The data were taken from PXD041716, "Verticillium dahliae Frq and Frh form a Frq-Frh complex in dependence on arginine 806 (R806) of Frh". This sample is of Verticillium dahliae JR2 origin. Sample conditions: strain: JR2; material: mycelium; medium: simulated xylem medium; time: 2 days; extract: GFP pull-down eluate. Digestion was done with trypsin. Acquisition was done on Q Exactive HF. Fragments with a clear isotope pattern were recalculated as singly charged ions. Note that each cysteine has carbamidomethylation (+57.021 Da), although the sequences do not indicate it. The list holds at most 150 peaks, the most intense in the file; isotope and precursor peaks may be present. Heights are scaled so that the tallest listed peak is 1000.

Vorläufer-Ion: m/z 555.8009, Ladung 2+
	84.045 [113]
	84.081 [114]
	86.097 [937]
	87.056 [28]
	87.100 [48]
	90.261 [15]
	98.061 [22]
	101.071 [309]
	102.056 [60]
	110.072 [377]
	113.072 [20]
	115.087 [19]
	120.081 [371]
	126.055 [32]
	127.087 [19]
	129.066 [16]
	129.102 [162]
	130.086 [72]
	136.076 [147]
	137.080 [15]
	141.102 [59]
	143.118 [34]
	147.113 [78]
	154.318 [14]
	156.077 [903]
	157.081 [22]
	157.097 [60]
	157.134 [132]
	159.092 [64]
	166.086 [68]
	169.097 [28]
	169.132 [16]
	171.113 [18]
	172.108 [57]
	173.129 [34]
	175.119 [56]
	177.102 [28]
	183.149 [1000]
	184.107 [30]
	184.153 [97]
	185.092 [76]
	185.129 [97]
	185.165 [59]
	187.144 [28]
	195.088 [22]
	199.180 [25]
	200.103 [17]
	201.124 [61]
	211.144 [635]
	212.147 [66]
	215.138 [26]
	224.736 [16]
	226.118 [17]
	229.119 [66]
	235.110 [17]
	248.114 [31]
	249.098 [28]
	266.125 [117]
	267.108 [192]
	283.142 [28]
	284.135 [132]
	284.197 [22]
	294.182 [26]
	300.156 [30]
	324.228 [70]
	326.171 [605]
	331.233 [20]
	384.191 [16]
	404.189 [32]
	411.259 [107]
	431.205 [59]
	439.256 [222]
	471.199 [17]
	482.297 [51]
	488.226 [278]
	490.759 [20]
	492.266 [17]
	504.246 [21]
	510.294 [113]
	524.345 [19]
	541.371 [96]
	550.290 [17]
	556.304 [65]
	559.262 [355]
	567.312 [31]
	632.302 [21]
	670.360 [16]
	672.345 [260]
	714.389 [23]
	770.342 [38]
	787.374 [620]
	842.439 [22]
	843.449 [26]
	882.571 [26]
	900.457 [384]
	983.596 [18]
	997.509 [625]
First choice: IPLDLAGFQH
Probability correct: 99%
Other candidates: none close
PTMs: none | Molecular formula: C52H79N13O14 | Monoisotopic mass: 1109.5869 Da | Error: +0.3 ppm | Intensity explained: 81% | Protein match: DOPA 4,5-dioxygenase (BJF96_g70, A0A2J8F341) | Species: Verticillium dahliae | Order not shown by the fragments: none
Fragment matches: 84.045 = immonium Q-NH3, 86.097 = immonium L/I, 87.100 = immonium L/I iso1, 101.071 = immonium Q, 110.072 = immonium H, 120.081 = immonium F, 129.066 = int AG, 156.077 = y1+, 157.081 = y1+ iso1, 157.134 = int LA-CO, 183.149 = a2+, 184.153 = a2+ iso1, 185.129 = int LA, 201.124 = int LD-CO, 211.144 = b2+, 212.147 = b2+ iso1, 229.119 = int LD, 266.125 = y2-H2O+, 267.108 = y2-NH3+, 284.135 = y2+, 300.156 = int DLA, 324.228 = b3+, 326.171 = int PLD, 404.189 = int AGFQ, 411.259 = a4+, 431.205 = y3+, 439.256 = b4+, 471.199 = y4-NH3+, 488.226 = y4+, 510.294 = int PLDLA, 559.262 = y5+, 567.312 = int PLDLAG, 672.345 = y6+, 770.342 = y7-NH3+, 787.374 = y7+, 900.457 = y8+, 997.509 = y9+